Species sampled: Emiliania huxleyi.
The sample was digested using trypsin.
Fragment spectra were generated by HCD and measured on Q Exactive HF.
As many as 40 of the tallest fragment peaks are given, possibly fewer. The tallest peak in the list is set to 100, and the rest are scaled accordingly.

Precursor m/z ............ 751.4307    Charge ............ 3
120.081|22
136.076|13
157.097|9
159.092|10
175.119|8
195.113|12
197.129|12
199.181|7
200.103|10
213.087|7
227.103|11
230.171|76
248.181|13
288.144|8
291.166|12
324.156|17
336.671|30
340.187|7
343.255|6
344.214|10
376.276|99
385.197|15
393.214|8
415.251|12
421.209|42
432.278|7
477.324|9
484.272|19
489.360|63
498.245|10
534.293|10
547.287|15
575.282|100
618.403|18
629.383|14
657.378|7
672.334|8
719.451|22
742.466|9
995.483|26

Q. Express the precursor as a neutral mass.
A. Taking the proton mass 1.00728 off the m/z and then multiplying by 3 gives 2251.270 Da.

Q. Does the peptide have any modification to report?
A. Yes, modified as follows: a TMT 6/10/11-plex tag on the N-terminus, carbamidomethylation on C3 and a TMT 6/10/11-plex tag on K16.

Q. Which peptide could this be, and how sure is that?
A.
- (+229.16)-NAC(+57.02)PPPELLAQLTELK(+229.16) (confident, 99%)

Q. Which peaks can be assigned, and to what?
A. internal PP 195.113, internal AQ 200.103, internal PE 227.103, cleaved tag 230.171, internal PPE 324.156, internal PEL 340.187, b_1 344.214, y_1 376.276, b_2 415.251, internal PPPE 421.209, y_2 489.360, internal PPPEL 534.293, a_3 547.287, b_3 575.282, y_3 618.403, b_4 672.334, y_4 719.451, b_7 995.483